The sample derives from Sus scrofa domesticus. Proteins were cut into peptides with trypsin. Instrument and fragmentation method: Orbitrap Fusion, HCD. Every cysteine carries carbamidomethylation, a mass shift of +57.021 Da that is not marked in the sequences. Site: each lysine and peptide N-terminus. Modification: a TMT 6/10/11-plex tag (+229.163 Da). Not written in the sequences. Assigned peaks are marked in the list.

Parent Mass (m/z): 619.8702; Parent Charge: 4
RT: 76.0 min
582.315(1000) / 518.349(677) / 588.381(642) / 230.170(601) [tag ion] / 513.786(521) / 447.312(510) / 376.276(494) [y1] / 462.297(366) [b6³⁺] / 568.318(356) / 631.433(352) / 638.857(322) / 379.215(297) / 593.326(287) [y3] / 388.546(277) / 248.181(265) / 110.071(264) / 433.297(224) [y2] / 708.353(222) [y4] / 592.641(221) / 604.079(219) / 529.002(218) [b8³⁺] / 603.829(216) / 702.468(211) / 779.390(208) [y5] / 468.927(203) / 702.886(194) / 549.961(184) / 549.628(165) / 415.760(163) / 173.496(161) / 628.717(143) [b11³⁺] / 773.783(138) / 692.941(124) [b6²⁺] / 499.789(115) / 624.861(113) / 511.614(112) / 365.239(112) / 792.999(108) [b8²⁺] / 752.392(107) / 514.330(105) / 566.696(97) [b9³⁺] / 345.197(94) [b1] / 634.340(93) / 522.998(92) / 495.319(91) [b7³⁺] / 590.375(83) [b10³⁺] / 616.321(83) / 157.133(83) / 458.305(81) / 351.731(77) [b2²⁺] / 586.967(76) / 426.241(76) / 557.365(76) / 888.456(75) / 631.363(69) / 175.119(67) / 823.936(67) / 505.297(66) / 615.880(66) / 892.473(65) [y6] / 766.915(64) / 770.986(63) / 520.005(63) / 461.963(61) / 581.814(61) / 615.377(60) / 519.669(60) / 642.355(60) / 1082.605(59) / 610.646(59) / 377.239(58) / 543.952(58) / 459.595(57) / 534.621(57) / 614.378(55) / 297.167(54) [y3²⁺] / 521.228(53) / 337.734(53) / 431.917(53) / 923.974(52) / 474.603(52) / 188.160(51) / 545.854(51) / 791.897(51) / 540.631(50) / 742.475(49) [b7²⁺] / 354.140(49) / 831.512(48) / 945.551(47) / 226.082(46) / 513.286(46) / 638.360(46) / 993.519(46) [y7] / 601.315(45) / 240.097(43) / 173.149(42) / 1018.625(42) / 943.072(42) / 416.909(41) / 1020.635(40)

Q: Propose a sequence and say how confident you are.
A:
  DKPLKDVTIADCGK, firm, 99%

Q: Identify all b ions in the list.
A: b1, b2, b6, b7, b8, b9, b10 and b11.

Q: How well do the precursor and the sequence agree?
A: We calculate m/z 619.8708, so the error is -1.0 ppm.

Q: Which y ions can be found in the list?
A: y1, y2, y3, y4, y5, y6 and y7.

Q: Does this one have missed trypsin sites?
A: The missed-cleavage count is 1, with no cut after K5.